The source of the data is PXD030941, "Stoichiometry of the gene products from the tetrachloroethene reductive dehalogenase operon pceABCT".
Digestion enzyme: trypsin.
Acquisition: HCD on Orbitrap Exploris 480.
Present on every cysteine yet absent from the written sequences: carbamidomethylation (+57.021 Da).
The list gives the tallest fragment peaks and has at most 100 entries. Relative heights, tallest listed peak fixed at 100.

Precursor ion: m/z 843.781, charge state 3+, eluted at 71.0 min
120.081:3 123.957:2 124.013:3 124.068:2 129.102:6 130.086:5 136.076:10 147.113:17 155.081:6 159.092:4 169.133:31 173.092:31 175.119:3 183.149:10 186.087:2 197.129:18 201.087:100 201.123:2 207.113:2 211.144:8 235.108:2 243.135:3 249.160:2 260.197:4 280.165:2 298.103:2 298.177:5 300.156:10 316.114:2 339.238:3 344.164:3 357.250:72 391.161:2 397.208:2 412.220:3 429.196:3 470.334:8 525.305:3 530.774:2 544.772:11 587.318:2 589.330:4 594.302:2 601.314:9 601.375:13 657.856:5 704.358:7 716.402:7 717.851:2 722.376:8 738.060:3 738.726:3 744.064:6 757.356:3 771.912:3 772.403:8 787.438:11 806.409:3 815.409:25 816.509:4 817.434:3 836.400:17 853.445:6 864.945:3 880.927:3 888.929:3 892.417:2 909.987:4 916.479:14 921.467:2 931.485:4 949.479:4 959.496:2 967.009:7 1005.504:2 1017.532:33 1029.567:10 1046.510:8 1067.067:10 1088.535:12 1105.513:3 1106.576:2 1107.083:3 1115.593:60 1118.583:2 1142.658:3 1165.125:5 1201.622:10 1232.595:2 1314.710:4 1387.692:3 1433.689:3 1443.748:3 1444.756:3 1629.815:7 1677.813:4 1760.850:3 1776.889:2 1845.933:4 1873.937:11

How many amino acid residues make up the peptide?
Length: 22 residues.

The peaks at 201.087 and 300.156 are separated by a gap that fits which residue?
The separation is 99.069, consistent with valine (V) at residue mass 99.068.

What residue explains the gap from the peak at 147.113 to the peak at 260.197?
It works out to 113.084, which fits leucine or isoleucine (L/I) (residue mass 113.084).

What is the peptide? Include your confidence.
  AEVPVTNIYRDEILEADMLPIK [0.99]

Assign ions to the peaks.
147.113  y1
260.197  y2
357.250  y3
470.334  y4
601.375  y5
716.402  y6
787.438  y7
916.479  y8
1029.567  y9
1142.658  y10
771.912  y13^2
853.445  y14^2
909.987  y15^2
967.009  y16^2
1017.532  y17^2
1067.067  y18^2
1115.593  y19^2
744.064  y19^3
1165.125  y20^2
201.087  b2
300.156  b3
397.208  b4
1387.692  b12
129.102  y1-H2O
130.086  y1-NH3
339.238  y3-H2O
1107.083  y19-NH3^2
173.092  a2
169.133  internal VP-CO
183.149  internal LP-CO
197.129  internal VP
201.123  internal VT
211.144  internal LP
243.135  internal EI
280.165  internal PVT-H2O
298.103  internal EAD-H2O
298.177  internal PVT
316.114  internal EAD
412.220  internal PVTN
429.196  internal LEAD
525.305  internal PVTNI
136.076  imm Y